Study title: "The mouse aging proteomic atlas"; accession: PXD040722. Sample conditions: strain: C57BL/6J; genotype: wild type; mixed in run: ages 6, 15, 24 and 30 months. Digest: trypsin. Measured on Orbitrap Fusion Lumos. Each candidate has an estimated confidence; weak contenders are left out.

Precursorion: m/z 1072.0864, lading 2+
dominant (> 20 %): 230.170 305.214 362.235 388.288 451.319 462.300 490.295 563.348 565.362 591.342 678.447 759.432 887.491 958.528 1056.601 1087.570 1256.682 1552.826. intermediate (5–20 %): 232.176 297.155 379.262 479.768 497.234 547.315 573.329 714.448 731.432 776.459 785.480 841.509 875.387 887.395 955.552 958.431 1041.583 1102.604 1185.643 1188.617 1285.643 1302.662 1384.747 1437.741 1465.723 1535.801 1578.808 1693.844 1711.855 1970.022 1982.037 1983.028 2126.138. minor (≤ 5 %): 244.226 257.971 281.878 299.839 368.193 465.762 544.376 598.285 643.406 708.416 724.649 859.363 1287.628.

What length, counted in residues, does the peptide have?
It contains 14 residues.

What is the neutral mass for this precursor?
In daltons, 2142.158, from (m/z − 1.00728) × 2.

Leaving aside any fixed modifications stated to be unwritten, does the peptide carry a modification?
Yes, this peptide has a TMTpro tag on the N-terminus and a TMTpro tag on K14.

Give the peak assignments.
  591.342 b3
  490.295 b2
  565.362 y2
  451.319 y1
  305.214 intact tag
  887.491 b6
  678.447 y3
  1552.826 y11
  1087.570 b8
  462.300 a2
  563.348 a3
  362.235 b1
  759.432 b5
  958.528 b7
  1056.601 y6
  1256.682 y8
  1465.723 b11
  841.509 y4
  297.155 int PAQ
  1302.662 b10
  1185.643 y7
  955.552 y5
  1578.808 b12
  731.432 a5
  1535.801 y11-NH3
  1188.617 b9
  497.234 int PAQAE
  1285.643 b10-NH3
  1384.747 y9
  573.329 b3-H2O
  368.193 int PAQA
  598.285 int PAQAET

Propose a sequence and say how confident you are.
(+304.21)-GQTPAQAETNYLNK(+304.21)
P(correct): 99%

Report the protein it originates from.
Band 4.1-like protein 5 (Epb41l5, Q8BGS1), residues 210 to 223.

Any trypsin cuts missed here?
The peptide contains none.

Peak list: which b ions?
b1, b2, b3, b5, b6, b7, b8, b9, b10, b11 and b12.

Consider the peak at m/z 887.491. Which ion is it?
m/z 887.491 is assigned as b6, that is, the first 6 residues (GQTPAQ), charge 1+.